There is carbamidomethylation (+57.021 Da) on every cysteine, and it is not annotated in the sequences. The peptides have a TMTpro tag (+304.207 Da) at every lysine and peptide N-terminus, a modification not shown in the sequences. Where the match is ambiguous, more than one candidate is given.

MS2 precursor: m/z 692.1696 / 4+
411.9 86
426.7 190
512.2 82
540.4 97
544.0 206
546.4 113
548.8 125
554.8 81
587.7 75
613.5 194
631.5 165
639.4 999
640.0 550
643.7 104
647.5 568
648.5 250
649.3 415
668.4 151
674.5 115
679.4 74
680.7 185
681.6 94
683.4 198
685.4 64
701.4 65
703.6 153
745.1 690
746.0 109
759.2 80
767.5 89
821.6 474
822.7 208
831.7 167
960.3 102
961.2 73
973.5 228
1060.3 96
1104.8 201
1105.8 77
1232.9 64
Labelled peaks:
* 512.2 = y8^3+
* 540.4 = y4^2+
* 546.4 = b2
* 554.8 = y9^3+
* 587.7 = y10^3+
* 639.4 = y6^2+
* 647.5 = y3
* 648.5 = y3 13C
* 649.3 = y12^3+
* 703.6 = y7^2+
* 745.1 = b10^2+
* 767.5 = y8^2+
* 821.6 = b4
* 822.7 = b4 13C
* 831.7 = y9^2+
* 973.5 = y12^2+
* 1060.3 = b13^2+
* 1104.8 = b7
* 1105.8 = b7 13C
* 1232.9 = b8
Potential peptides: {"QIFQPSVQQQPTKPVK": 0.99}
Formula: C108[13C]21H212N26[15N]6O33
Theoretical neutral mass: 2764.6421 Da
Precursor mass error: +2.6 ppm
Share of listed intensity explained: 64%
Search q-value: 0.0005
From protein: Zinc finger MYM-type protein 2 (ZMYM2, Q9UBW7)
Protein positions: 313-328

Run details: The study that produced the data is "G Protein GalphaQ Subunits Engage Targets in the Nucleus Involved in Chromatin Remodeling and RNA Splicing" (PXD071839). The sample was sourced from Homo sapiens. The sample: strain: HEK293A; material: cells; extract: streptavidin pulldown of biotinylated proteins; multiplexed conditions: Galphaq(Q209L)-TurboID, Galphaq(wild type)-TurboID, TurboID-CaaX control. Protein cleavage by trypsin. Recorded with CID fragmentation (instrument: Orbitrap Fusion). Fragment m/z values are accurate only to about 0.5.